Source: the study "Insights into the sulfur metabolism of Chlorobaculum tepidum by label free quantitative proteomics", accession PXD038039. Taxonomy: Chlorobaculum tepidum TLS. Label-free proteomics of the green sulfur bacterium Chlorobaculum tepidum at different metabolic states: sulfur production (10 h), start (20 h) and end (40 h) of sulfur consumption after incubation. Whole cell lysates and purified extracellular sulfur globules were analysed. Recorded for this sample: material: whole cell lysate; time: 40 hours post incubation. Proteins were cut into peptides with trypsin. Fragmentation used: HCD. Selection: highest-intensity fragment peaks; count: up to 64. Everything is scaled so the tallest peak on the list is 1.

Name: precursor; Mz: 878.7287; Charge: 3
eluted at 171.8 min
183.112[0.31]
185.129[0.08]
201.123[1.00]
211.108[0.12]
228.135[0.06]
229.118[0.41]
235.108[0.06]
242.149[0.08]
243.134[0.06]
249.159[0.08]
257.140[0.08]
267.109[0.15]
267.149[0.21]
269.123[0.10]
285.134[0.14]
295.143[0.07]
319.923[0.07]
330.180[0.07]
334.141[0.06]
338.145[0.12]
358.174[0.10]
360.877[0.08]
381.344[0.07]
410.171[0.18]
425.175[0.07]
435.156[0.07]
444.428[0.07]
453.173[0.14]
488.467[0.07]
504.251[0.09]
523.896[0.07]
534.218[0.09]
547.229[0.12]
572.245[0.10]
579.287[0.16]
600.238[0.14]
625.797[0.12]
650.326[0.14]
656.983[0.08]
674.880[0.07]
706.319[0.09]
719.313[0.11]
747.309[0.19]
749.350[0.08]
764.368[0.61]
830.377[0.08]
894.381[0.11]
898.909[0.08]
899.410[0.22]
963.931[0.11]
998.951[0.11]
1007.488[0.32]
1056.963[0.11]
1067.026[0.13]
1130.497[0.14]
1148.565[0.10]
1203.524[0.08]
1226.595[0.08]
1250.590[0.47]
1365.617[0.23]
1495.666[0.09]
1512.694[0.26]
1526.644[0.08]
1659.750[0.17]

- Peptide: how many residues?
  22 amino acid residues.

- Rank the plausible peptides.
  EVFFDAEHFFDGWKDNAGFAER (secure)

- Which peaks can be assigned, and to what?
  201.123 a2 | 764.368 y7 | 1250.590 y11 | 229.118 b2 | 1007.488 y9 | 1512.694 y13 | 1365.617 y12 | 267.149 int. FF-CO | 410.171 int. FFD | 1659.750 y14 | 579.287 y5 | 267.109 int. EH | 285.134 int. HF | 453.173 int. DAEH | 1130.497 b19++ | 650.326 y6 | 547.229 int. HFFD | 625.797 y11++ | 211.108 b2-H2O | 338.145 int. AEH | 1056.963 b18++ | 998.951 y17++ | 358.174 b3-H2O | 504.251 y9++ | 1495.666 y13-NH3 | 830.377 y14++ | 898.909 y15++ | 1203.524 y20++ | 257.140 int. HF-CO | 295.143 int. FF | 334.141 int. FDA